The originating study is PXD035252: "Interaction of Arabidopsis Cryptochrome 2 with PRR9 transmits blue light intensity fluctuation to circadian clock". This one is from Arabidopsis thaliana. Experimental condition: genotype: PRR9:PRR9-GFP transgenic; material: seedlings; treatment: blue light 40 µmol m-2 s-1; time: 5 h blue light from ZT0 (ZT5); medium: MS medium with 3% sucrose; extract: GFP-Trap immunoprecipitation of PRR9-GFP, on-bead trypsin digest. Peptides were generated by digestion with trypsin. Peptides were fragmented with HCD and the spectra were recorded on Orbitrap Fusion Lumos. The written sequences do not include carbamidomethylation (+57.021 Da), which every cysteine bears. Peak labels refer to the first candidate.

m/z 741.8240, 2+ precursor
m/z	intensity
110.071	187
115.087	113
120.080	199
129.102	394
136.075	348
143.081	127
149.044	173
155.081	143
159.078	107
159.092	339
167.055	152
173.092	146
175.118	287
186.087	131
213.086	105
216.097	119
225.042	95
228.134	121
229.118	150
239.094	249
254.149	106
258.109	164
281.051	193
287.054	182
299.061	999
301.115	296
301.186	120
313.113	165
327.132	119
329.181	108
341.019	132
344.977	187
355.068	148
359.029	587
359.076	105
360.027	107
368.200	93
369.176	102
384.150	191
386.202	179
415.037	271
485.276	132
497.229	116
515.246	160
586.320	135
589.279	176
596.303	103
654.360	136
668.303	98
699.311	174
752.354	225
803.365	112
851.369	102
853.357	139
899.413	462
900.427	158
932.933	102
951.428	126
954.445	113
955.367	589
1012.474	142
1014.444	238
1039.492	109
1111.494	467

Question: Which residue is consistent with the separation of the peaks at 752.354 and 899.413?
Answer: Measured gap 147.059 versus residue mass 147.068: a match to phenylalanine (F).

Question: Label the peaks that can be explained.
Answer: y1 +R 175.12, y4 +NWN 589.28, y5 +Y 752.35, y6 +F 899.41, y7 +D 1014.44, y8 +P 1111.49, b2 +AA 143.08, b3 +D 258.11, a2 115.09, int(ADN) 301.12, int(DNP) 327.13, F immonium 120.08, Y immonium 136.08, W immonium 159.09

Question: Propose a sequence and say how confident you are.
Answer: AADNPDFYNWNR 0.99